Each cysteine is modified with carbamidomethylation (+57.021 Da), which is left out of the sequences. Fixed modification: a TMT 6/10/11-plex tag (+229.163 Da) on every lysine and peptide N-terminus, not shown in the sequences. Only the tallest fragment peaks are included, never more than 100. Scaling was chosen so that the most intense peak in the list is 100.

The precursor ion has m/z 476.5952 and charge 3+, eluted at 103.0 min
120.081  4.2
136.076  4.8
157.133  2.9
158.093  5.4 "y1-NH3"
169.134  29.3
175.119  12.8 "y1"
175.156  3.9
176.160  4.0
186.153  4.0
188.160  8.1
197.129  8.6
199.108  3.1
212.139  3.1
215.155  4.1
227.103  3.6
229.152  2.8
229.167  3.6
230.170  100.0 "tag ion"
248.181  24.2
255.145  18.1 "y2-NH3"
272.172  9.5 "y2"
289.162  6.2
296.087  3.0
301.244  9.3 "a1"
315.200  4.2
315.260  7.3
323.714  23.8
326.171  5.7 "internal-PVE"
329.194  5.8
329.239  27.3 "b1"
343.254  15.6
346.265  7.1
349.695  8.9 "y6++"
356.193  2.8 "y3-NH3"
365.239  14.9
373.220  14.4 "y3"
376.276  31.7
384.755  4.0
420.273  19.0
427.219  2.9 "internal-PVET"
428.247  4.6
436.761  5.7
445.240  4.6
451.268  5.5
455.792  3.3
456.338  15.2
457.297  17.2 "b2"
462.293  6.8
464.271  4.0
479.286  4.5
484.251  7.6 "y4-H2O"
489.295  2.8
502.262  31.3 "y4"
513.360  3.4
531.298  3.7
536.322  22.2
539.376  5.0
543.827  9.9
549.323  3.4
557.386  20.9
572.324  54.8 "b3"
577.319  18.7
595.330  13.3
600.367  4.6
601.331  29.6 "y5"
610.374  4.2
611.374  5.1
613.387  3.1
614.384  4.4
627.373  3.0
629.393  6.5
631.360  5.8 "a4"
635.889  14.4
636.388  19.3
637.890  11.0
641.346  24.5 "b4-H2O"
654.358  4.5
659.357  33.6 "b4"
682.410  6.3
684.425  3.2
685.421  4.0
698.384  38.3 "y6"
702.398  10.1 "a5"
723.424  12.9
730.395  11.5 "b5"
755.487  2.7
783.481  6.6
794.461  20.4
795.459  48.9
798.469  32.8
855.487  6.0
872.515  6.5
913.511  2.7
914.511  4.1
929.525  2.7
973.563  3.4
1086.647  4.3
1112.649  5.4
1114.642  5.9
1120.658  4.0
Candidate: VQDSAPVETPR
Assignment confidence: 99%
Mods: only the fixed ones
Calculated mass: 1426.7619 Da
Share of listed intensity explained: 42%
Backbone bonds with an ion: 10 of 10
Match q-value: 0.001
Taxon: Homo sapiens
Looks chimeric with: ILTPENRK, 3+, precursor 476.97. Ions: 376.276: y1 | 456.338: b2 | 557.386: b3 | 783.481: b5 | 872.515: y5 | 973.563: y6 | 1086.647: y7

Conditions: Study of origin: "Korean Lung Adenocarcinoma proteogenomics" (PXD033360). The sample derives from Homo sapiens. Recorded for this sample: material: lung tissue; clinical group: never-smoker lung adenocarcinoma without EGFR or ALK alteration; extract: tryptic peptides, high-pH reversed-phase fraction, global proteome; fraction: 17. Peptides were produced with trypsin as the protease. Note that the data were acquired on Q Exactive with HCD fragmentation.